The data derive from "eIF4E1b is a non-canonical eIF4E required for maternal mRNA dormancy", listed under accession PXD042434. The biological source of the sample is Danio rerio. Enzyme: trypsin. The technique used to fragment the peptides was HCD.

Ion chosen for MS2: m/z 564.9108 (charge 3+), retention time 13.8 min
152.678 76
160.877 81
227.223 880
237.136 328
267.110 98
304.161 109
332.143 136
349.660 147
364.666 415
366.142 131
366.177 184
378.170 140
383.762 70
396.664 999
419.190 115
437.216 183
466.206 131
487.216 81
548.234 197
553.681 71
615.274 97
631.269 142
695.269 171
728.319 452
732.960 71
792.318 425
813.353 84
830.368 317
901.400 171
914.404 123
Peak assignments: 304.161 (y2) | 419.190 (y3) | 548.234 (y4) | 695.269 (y5) | 792.318 (y6) | 396.664 (y6^2) | 487.216 (b5) | 615.274 (b6) | 830.368 (b9) | 901.400 (b10) | 631.269 (y5-64) | 728.319 (y6-64) | 364.666 (y6-64^2) | 349.660 (b7-18^2) | 378.170 (b8-18^2)
Putative IDs: {"KGDGEQTGGAPM(ox)EDRE": "99%"}
Modifications: oxidation on M12
Calculated mass: 1691.7057 Da
Share of listed intensity explained: 60%
Bonds covered: 8 of 15
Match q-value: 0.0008
From protein: T-complex protein 1 subunit gamma (cct3, Q8JHI7)
Protein's organism: Danio rerio
Measured neutral mass: 1691.711 Da
Stretches of unproven order: K1-E5, T7-G9, R15-E16